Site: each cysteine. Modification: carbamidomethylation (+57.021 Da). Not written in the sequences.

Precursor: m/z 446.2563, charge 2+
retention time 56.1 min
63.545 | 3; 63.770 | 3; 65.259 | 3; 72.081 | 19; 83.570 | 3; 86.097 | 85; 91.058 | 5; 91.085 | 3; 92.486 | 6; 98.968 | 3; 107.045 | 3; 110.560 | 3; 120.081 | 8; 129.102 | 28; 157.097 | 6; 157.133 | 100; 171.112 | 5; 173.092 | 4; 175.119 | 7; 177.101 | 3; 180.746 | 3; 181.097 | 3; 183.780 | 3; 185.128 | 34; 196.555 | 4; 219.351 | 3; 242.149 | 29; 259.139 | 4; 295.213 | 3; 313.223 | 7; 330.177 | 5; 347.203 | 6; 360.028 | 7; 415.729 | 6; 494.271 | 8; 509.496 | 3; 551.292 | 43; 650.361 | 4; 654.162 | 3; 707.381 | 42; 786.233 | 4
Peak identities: imm. V 72.081, imm. L/I 86.097, imm. F 120.081, GV-CO internal 129.102, GV internal 157.097, a_2 157.133, LG internal 171.112, AT internal 173.092, y_1 175.119, b_2 185.128, b_3 242.149, y_2-NH3 259.139, y_3-NH3 330.177, y_3 347.203, y_4 494.271, y_5 551.292, y_6 650.361, y_7 707.381
Top hit: ALGVGFATR, moderate, 65%; alternatively AIGVGFATR, very weak, 35%
The sequence fits with Ile and with Leu.
Observed mass: 890.498 Da

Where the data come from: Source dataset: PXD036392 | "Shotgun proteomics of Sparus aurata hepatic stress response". Biological source: Sparus aurata. Sample conditions: material: liver; trial: overcrowding; time: 54 days. Digestion of the proteins employed trypsin. The instrument was Q Exactive.